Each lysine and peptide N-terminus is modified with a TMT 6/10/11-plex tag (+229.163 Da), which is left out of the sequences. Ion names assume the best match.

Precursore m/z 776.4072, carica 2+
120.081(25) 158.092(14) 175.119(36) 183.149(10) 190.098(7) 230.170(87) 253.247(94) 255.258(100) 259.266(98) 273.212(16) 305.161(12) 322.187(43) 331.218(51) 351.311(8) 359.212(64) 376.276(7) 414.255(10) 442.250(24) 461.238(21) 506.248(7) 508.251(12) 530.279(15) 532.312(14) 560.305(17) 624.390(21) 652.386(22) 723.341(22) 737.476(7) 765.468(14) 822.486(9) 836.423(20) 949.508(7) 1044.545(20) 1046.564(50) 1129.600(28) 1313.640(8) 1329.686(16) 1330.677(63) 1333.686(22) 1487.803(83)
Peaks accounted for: y1 = 175.119, y2 = 322.187, y4 = 508.251, y7 = 723.341, y8 = 836.423, y9 = 949.508, y10 = 1046.564, b1 = 359.212, b2 = 506.248, y1-NH3 = 158.092, y2-NH3 = 305.161, y11-CH4SO = 1129.600, b2-CH4SO = 442.250, b4-CH4SO = 652.386, b5-CH4SO = 765.468, b6-CH4SO = 822.486, a1 = 331.218, imm(F) = 120.081, whole tag = 230.170
Match: EM[+15.9949]PIIGGTGEFR
Estimated confidence: very strong
Could also be: -
Mods: oxidation on M2; Calculated monoisotopic mass: 1550.7966 Da; Matched intensity: 45%; Bonds covered: 8 of 11; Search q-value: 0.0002; Taxon: Pisum sativum; Observed mass: 1550.800 Da

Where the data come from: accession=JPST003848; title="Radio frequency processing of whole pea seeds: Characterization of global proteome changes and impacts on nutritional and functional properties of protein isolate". Sample species: Lathyrus oleraceus subsp. oleraceus. For digestion, trypsin was used. MS instrument: Q Exactive.